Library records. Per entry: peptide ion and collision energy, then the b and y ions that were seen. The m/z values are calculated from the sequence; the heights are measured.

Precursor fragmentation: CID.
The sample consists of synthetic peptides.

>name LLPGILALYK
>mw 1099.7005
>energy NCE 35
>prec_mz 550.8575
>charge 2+
peak, m/z, intensidade, atribuição
1, 874.540, 29, y8
2, 791.539, 1, b8
3, 607.381, 2, y5
4, 494.334, 4, b5
5, 437.773, 100, y8(2+)
6, 227.175, 6, b2

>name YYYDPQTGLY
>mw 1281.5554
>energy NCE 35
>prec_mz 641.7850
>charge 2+
peak, m/z, intensidade, atribuição
1, 1101.489, 100, b9
2, 988.405, 20, b8
3, 956.436, 5, y8
4, 931.383, 19, b7
5, 830.336, 46, b6
6, 793.373, 23, y7
7, 702.277, 2, b5
8, 678.346, 88, y6
9, 605.224, 93, b4
10, 581.293, 5, y5
11, 490.197, 14, b3
12, 453.234, 36, y4
13, 352.187, 6, y3
14, 327.134, 15, b2
15, 295.165, 8, y2
16, 182.081, 9, y1

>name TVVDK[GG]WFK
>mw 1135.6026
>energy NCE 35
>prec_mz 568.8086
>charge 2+
peak, m/z, intensidade, atribuição
1, 990.504, 13, b7
2, 936.494, 100, y6
3, 843.436, 7, b6
4, 837.425, 28, y5
5, 722.398, 12, y4
6, 657.357, 4, b5
7, 518.285, 4, y7(2+)
8, 480.261, 8, y3
9, 468.751, 55, y6(2+)
10, 415.219, 4, b4
11, 300.192, 5, b3
12, 294.181, 6, y2
13, 201.123, 23, b2

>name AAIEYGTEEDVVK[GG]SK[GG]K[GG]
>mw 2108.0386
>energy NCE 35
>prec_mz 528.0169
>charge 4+
peak, m/z, intensidade, atribuição
1, 1178.521, 1, b11
2, 1079.453, 2, b10
3, 927.447, 2, y13(2+)
4, 862.926, 11, y12(2+)
5, 781.394, 4, y11(2+)
6, 760.367, 1, b13(2+)
7, 752.884, 5, y10(2+)
8, 706.341, 4, b7
9, 702.360, 18, y9(2+)
10, 680.008, 5, y15(3+)
11, 656.329, 100, y14(3+)
12, 637.839, 13, y8(2+)
13, 618.634, 9, y13(3+)
14, 616.971, 3, b15(3+)
15, 605.293, 5, b6
16, 590.326, 13, y3
17, 575.620, 12, y12(3+)
18, 573.317, 12, y7(2+)
19, 548.271, 3, b5
20, 521.265, 9, y11(3+)
21, 515.804, 16, y6(2+)
22, 503.294, 9, y2
23, 502.258, 14, y10(3+)
24, 468.576, 6, y9(3+)
25, 466.270, 10, y5(2+)
26, 425.561, 2, y8(3+)
27, 416.735, 10, y4(2+)
28, 385.208, 8, b4
29, 382.547, 2, y7(3+)
30, 344.205, 2, y6(3+)
31, 295.666, 2, y3(2+)
32, 261.156, 13, y1
33, 256.166, 4, b3

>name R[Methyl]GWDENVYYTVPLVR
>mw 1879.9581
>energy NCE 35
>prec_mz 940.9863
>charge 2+
peak, m/z, intensidade, atribuição
1, 1710.849, 5, y14
2, 1706.854, 14, b14
3, 1653.827, 5, y13
4, 1607.785, 3, b13
5, 1494.701, 1, b12
6, 1467.748, 4, y12
7, 1397.648, 26, b11
8, 1352.721, 100, y11
9, 1298.580, 3, b10
10, 1223.678, 25, y10
11, 1197.532, 4, b9
12, 1109.635, 9, y9
13, 1034.469, 10, b8
14, 1010.567, 14, y8
15, 871.406, 12, b7
16, 855.928, 10, y14(2+)
17, 853.930, 4, b14(2+)
18, 847.504, 12, y7
19, 827.417, 2, y13(2+)
20, 772.337, 5, b6
21, 747.854, 1, b12(2+)
22, 684.440, 7, y6
23, 658.294, 9, b5
24, 649.794, 2, b10(2+)
25, 599.270, 1, b9(2+)
26, 583.393, 8, y5
27, 529.252, 75, b4
28, 517.738, 2, b8(2+)
29, 484.324, 16, y4
30, 436.206, 3, b7(2+)
31, 424.255, 3, y7(2+)
32, 414.225, 8, b3
33, 387.271, 1, y3

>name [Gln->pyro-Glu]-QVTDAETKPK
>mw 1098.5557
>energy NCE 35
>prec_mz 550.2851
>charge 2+
peak, m/z, intensidade, atribuição
1, 953.457, 4, b9
2, 889.463, 7, y8
3, 788.415, 32, y7
4, 728.310, 18, b7
5, 673.388, 100, y6
6, 627.262, 17, b6
7, 602.351, 71, y5
8, 498.219, 40, b5
9, 494.769, 2, y9(2+)
10, 473.308, 75, y4
11, 445.235, 69, y8(2+)
12, 428.706, 11, b8(2+)
13, 427.182, 70, b4
14, 394.711, 18, y7(2+)
15, 372.261, 20, y3
16, 337.198, 13, y6(2+)
17, 312.155, 18, b3
18, 244.166, 48, y2
19, 211.108, 7, b2

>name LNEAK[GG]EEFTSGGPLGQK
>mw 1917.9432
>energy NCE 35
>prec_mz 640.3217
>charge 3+
peak, m/z, intensidade, atribuição
1, 1176.553, 5, b9
2, 1075.505, 14, b8
3, 991.521, 9, y10
4, 928.437, 16, b7
5, 903.437, 22, y16(2+)
6, 886.926, 18, b16(2+)
7, 846.415, 100, y15(2+)
8, 844.452, 45, y9
9, 822.897, 6, b15(2+)
10, 799.394, 14, b6
11, 794.386, 11, b14(2+)
12, 781.894, 30, y14(2+)
13, 746.376, 22, y13(2+)
14, 743.405, 86, y8
15, 737.844, 11, b13(2+)
16, 689.318, 15, b12(2+)
17, 670.352, 18, b5
18, 660.807, 12, b11(2+)
19, 656.373, 100, y7
20, 632.296, 18, b10(2+)
21, 625.307, 20, y12(2+)
22, 599.351, 52, y6
23, 588.780, 45, b9(2+)
24, 560.785, 14, y11(2+)
25, 542.330, 30, y5
26, 538.256, 20, b8(2+)
27, 496.264, 17, y10(2+)
28, 464.722, 8, b7(2+)
29, 445.277, 5, y4
30, 428.214, 12, b4
31, 422.730, 12, y9(2+)
32, 400.201, 2, b6(2+)
33, 372.206, 12, y8(2+)
34, 357.177, 13, b3
35, 332.193, 16, y3
36, 328.690, 3, y7(2+)
37, 300.179, 4, y6(2+)
38, 275.171, 2, y2
39, 271.668, 4, y5(2+)
40, 228.134, 16, b2
41, 223.142, 1, y4(2+)

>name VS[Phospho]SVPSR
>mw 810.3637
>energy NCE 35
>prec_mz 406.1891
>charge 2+
peak, m/z, intensidade, atribuição
1, 712.303, 9, y6
2, 545.304, 34, y5
3, 458.272, 7, y4
4, 453.174, 30, b4
5, 359.204, 100, y3
6, 354.106, 1, b3
7, 273.156, 1, y5(2+)
8, 267.074, 15, b2
9, 262.151, 2, y2
10, 175.119, 2, y1

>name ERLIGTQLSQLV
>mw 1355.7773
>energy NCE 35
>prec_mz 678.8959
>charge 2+
peak, m/z, intensidade, atribuição
1, 1126.621, 32, b10
2, 1071.641, 6, y10
3, 998.563, 15, b9
4, 958.557, 6, y9
5, 911.531, 29, b8
6, 845.473, 17, y8
7, 798.447, 14, b7
8, 788.451, 4, y7
9, 687.404, 4, y6
10, 670.388, 16, b6
11, 620.356, 100, b11(2+)
12, 614.375, 3, y11(2+)
13, 569.341, 5, b5
14, 563.814, 57, b10(2+)
15, 559.345, 8, y5
16, 512.319, 30, b4
17, 499.785, 6, b9(2+)
18, 456.269, 2, b8(2+)
19, 446.261, 8, y4
20, 399.235, 6, b3
21, 359.229, 4, y3
22, 286.151, 4, b2
23, 231.170, 8, y2

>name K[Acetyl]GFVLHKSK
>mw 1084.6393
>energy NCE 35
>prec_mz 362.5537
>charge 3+
peak, m/z, intensidade, atribuição
1, 724.414, 1, b6
2, 612.383, 2, y5
3, 587.355, 4, b5
4, 499.299, 7, y4
5, 474.271, 9, b4
6, 470.274, 4, b8(2+)
7, 458.274, 18, y8(2+)
8, 429.763, 6, y7(2+)
9, 426.758, 5, b7(2+)
10, 375.203, 4, b3
11, 356.229, 100, y6(2+)
12, 306.695, 2, y5(2+)
13, 250.153, 4, y4(2+)
14, 234.145, 3, y2
15, 228.134, 2, b2

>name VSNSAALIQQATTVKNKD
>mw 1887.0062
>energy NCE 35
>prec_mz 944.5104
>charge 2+
peak, m/z, intensidade, atribuição
1, 1626.881, 11, b16
2, 1587.870, 3, y15
3, 1512.838, 3, b15
4, 1500.838, 10, y14
5, 1429.801, 39, y13
6, 1384.743, 15, b14
7, 1358.764, 58, y12
8, 1285.675, 4, b13
9, 1245.680, 100, y11
10, 1184.627, 8, b12
11, 1132.596, 74, y10
12, 1083.579, 19, b11
13, 1012.542, 11, b10
14, 1004.537, 30, y9
15, 894.976, 18, y17(2+)
16, 884.484, 11, b9
17, 877.992, 31, b17(2+)
18, 876.479, 38, y8
19, 851.460, 29, y16(2+)
20, 813.944, 5, b16(2+)
21, 805.441, 39, y7
22, 794.439, 17, y15(2+)
23, 756.923, 7, b15(2+)
24, 756.425, 17, b8
25, 750.923, 12, y14(2+)
26, 715.404, 12, y13(2+)
27, 704.394, 30, y6
28, 679.886, 3, y12(2+)
29, 643.341, 16, b7
30, 623.344, 3, y11(2+)
31, 603.346, 17, y5
32, 566.801, 2, y10(2+)
33, 530.257, 8, b6
34, 504.278, 56, y4
35, 502.772, 2, y9(2+)
36, 459.220, 4, b5
37, 388.183, 3, b4
38, 376.183, 18, y3
39, 301.151, 1, b3